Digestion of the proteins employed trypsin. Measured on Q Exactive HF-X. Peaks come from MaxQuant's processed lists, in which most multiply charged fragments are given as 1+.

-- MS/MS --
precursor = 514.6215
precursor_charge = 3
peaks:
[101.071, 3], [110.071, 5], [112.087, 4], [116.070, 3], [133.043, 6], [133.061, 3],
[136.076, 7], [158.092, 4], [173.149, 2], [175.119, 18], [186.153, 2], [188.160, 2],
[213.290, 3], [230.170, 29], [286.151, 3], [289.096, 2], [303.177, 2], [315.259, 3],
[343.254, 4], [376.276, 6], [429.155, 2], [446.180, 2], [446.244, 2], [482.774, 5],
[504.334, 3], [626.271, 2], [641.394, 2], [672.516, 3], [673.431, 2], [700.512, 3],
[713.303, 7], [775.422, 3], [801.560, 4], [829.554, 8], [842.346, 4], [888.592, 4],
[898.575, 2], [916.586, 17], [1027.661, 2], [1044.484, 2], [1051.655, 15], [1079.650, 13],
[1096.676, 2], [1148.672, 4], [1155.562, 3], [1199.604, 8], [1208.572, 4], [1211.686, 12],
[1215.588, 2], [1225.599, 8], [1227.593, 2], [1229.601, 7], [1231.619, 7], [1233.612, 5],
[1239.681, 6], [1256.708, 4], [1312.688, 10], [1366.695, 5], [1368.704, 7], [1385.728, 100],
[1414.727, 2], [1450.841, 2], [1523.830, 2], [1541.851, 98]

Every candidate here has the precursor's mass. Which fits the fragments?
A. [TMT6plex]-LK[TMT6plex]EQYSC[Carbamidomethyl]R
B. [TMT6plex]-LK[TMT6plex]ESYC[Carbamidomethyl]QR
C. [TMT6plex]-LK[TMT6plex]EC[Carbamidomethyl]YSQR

[TMT6plex]-LK[TMT6plex]ESYC[Carbamidomethyl]QR, option B.

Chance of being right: 99%
Interpreted peaks:
  175.119 y(1)+
  303.177 y(2)+
  626.271 y(4)+
  713.303 y(5)+
  842.346 y(6)+
  1199.604 y(7)+
  343.254 b(1)+
  700.512 b(2)+
  829.554 b(3)+
  916.586 b(4)+
  1079.650 b(5)+
  1239.681 b(6)+
  158.092 y(1)-NH3+
  286.151 y(2)-NH3+
  446.180 y(3)-NH3+
  898.575 b(4)-H2O+
  315.259 a(1)+
  672.516 a(2)+
  801.560 a(3)+
  888.592 a(4)+
  1051.655 a(5)+
  1211.686 a(6)+
  1541.851 prec+
  101.071 immonium Q
  112.087 immonium R-NH3
  133.043 immonium C(cam)
  136.076 immonium Y
  230.170 whole tag